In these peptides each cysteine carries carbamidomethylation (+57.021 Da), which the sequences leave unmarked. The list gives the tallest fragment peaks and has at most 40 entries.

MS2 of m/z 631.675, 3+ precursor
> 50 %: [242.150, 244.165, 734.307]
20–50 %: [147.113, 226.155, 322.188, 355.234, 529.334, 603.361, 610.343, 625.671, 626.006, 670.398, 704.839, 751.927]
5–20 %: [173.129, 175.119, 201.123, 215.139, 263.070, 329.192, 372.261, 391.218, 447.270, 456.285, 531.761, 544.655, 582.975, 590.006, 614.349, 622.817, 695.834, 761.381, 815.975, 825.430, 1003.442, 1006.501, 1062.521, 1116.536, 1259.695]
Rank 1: M[Oxidation]N[Deamidated]KYGRPLLGCTIKPK [strong, 90%]
Modified residues: oxidation on M1 and deamidation on N2; Formula: C83H141N23O23S2; Neutral mass: 1892.003 Da; Order taken from the database: M1-N2, G5-T12
Annotation:
y1	147.11
TI internal	215.14
y2-H2O	226.16
y2	244.17
b2	263.07
y3-NH3	355.23
y3	372.26
p-CH4SO³⁺	610.34
p-H2O³⁺	625.67
p-H2O³⁺+i	626.01
y12²⁺	670.40
b12-H2O²⁺	695.83
b12²⁺	704.84
y13²⁺	751.93
b13²⁺	761.38
y14²⁺	815.98
b14²⁺	825.43

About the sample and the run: Experimental condition: organism: Synechococcus; treatment: cyanophage infection. Cleaved with trypsin. The instrument in this experiment was Q Exactive; ions were fragmented by HCD.